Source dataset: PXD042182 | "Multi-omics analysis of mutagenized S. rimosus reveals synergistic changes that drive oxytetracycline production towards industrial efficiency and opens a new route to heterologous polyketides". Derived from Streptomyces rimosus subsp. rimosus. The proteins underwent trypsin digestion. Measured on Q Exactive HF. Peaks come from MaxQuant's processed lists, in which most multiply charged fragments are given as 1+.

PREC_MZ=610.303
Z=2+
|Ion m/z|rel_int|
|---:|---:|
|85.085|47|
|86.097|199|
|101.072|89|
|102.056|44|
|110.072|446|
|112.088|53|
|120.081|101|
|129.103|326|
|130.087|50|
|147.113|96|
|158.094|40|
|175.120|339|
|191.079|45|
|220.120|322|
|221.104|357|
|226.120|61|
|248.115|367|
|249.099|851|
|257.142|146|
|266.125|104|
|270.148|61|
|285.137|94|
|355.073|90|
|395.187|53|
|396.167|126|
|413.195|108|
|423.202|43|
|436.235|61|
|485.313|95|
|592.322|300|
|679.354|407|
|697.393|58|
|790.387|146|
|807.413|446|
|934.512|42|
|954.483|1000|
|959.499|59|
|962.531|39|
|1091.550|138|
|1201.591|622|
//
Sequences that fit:
1. QHFQSGVNFR, 99%
PTMs: none; Matched intensity: 67%; Source protein: AIM24 family protein (SRIMR7_12390, A0ABY3YY18); Residues: 153-162; Protein's organism: Streptomyces rimosus
Fragment ions:
- 175.120: y1+
- 436.235: y3+
- 592.322: y5+
- 679.354: y6+
- 807.413: y7+
- 954.483: y8+
- 1091.550: y9+
- 266.125: b2+
- 413.195: b3+
- 158.094: y1-NH3+
- 790.387: y7-NH3+
- 248.115: b2-H2O+
- 249.099: b2-NH3+
- 395.187: b3-H2O+
- 396.167: b3-NH3+
- 101.072: a1+
- 257.142: int. HF-CO
- 285.137: int. HF
- 110.072: Imm-H
- 112.088: Imm-R-NH3
- 120.081: Imm-F